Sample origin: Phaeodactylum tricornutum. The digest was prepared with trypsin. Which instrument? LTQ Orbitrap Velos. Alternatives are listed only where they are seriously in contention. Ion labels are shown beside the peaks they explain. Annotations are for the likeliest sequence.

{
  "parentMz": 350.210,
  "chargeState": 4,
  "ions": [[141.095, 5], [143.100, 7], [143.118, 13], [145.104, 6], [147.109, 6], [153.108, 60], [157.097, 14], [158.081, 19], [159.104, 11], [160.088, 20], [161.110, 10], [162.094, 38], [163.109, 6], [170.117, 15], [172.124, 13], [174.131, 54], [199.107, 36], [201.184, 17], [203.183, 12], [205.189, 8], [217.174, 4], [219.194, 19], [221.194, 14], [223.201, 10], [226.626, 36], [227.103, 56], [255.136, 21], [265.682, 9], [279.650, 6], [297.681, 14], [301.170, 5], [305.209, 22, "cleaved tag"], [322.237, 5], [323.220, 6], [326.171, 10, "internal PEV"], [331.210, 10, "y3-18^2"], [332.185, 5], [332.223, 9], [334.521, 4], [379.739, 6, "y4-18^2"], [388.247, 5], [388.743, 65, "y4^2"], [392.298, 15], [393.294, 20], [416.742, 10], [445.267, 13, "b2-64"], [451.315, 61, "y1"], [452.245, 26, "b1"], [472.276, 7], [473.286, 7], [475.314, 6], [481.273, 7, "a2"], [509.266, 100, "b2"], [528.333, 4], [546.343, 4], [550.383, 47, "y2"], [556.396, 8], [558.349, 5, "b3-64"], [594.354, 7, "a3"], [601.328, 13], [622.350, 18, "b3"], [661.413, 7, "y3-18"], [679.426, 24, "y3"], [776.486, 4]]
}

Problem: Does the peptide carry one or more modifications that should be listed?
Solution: Yes, the peptide bears an iTRAQ 8-plex tag on the N-terminus, oxidation on M1 and an iTRAQ 8-plex tag on K7.

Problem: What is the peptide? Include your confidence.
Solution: [+304.2054]-M[+15.9949]GLPEVK[+304.2054]
Estimated probability: 0.99
Other possibilities: none

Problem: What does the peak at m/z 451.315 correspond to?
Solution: The peak at m/z 451.315 is the ion y1, which here means the last residue (K), charge 1+.

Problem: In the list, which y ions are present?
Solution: y1, y2, y3 and y4.